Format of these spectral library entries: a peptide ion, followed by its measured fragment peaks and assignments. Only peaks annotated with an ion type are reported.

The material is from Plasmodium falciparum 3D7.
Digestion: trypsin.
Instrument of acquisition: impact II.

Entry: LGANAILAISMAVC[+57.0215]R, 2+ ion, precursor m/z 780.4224
-----
171.113[186] = b2
242.150[174] = b3
243.108[256] = internal GAN
257.124[160] = internal ANA
299.171[165] = internal NAI
314.145[825] = internal GANA
318.122[78] = y2-NH3
335.149[119] = y2
339.167[171] = b4-NH3
356.189[238] = b4
370.205[82] = internal ANAI
399.233[367] = a5
410.203[441] = b5-NH3
412.254[67] = internal NAIL
427.229[1000] = b5
505.251[111] = y4
512.318[226] = a6
523.286[95] = b6-NH3
540.313[329] = b6
594.323[74] = y11-NH3 2+
723.329[177] = y6
724.430[83] = b8
836.414[244] = y7
907.448[455] = y8
1020.534[156] = y9
-----
Estimated confidence: secure, 99%

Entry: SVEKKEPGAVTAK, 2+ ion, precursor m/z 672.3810
-----
187.110[1000] = b2
218.151[371] = y2
316.149[460] = b3
319.196[778] = y3
572.335[255] = b5
643.385[350] = y7
701.392[522] = b6
772.415[410] = y8
900.516[653] = y9
1157.670[309] = y11
-----
Estimated confidence: secure, 99%